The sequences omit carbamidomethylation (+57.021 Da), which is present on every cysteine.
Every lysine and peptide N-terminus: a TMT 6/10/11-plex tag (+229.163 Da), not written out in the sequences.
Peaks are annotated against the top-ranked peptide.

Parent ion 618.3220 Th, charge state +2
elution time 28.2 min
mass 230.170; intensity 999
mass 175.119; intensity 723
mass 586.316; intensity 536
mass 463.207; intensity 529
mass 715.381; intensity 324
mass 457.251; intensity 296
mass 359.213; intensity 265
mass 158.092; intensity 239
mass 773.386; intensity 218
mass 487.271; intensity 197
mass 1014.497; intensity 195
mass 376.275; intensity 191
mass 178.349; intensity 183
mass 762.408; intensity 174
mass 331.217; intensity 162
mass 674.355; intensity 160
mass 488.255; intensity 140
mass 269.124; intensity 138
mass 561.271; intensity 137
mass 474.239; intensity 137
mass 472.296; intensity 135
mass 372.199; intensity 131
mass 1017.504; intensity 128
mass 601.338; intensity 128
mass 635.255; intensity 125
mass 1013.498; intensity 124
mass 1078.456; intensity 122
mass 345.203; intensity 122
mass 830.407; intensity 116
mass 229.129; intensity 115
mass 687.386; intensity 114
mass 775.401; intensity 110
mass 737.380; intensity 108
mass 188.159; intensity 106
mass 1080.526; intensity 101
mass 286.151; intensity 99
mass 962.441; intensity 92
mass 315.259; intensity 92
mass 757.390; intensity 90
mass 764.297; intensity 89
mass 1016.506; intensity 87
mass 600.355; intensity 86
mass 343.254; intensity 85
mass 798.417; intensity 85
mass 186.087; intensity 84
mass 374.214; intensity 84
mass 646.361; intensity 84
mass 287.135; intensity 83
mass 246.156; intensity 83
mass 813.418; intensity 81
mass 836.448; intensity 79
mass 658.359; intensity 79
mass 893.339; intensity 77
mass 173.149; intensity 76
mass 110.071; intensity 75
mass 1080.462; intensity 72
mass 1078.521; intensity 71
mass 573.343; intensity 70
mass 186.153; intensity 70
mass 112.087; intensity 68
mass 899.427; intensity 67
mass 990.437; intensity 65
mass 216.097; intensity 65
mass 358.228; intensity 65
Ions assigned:
175.119,y1 +R
762.408,y7
359.213,b1 +E
474.239,b2 +D
561.271,b3 +S
674.355,b4 +L
775.401,b5 +T
158.092,y1-NH3
286.151,y2-NH3
372.199,y3-H2O
757.390,b5-H2O
331.217,a1
646.361,a4
269.124,ASQ-H2O internal
287.135,ASQ internal
112.087,imm(R-NH3)
230.170,whole tag
Assignment: EDSLTASQR, 99%
Modifications: only the fixed ones
Monoisotopic mass: 1234.6356 Da
Mass error: -5.0 ppm
Intensity explained: 38%
Cleavages seen: 6 of 8
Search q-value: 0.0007
Neutral mass: 1234.629 Da

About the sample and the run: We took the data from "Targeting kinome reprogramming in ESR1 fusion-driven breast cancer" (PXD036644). Organisms in this study: Homo sapiens and Mus musculus. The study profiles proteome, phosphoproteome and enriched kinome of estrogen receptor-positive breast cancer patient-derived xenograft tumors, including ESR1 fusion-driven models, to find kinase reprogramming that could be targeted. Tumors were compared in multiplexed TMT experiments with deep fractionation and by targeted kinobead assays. The sample: material: patient-derived xenograft tumor; clinical group: ER-positive breast cancer; fraction: 05. Digestion: trypsin. Data were collected with HCD fragmentation on LTQ Orbitrap.